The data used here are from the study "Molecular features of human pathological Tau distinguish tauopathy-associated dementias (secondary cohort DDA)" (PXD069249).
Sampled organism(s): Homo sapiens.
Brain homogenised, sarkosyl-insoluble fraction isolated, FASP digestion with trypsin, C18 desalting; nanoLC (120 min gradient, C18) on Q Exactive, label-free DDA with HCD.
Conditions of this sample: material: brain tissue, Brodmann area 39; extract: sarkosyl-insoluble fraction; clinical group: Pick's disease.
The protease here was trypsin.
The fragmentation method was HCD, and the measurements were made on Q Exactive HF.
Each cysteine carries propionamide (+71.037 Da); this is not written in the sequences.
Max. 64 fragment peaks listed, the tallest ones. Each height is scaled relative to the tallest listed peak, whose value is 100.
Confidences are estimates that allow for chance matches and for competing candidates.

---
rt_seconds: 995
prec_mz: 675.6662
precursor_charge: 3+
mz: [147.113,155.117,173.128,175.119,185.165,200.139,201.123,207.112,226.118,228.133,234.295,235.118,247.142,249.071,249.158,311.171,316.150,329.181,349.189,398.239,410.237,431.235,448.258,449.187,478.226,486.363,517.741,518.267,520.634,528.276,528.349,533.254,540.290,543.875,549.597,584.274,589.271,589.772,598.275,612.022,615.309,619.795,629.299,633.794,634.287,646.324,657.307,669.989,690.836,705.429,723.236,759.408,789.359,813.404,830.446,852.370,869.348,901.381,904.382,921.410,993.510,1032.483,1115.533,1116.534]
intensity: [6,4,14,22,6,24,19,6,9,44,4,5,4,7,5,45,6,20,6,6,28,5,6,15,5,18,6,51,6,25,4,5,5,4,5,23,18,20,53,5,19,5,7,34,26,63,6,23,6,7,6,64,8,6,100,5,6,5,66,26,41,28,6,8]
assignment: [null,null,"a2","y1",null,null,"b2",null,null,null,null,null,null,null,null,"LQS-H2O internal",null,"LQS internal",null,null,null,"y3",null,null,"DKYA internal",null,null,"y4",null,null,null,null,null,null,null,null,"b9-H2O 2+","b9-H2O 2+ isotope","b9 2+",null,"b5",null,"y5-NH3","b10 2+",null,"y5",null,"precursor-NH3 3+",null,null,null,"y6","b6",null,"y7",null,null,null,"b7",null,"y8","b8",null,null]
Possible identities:
- ISREECDKYALQSQQR, probability 99%
PTMs: only the fixed ones | Elemental formula: C83H137N27O30S | Error: +1.1 ppm | Bond coverage: 11 of 15 | Observed mass: 2023.977 Da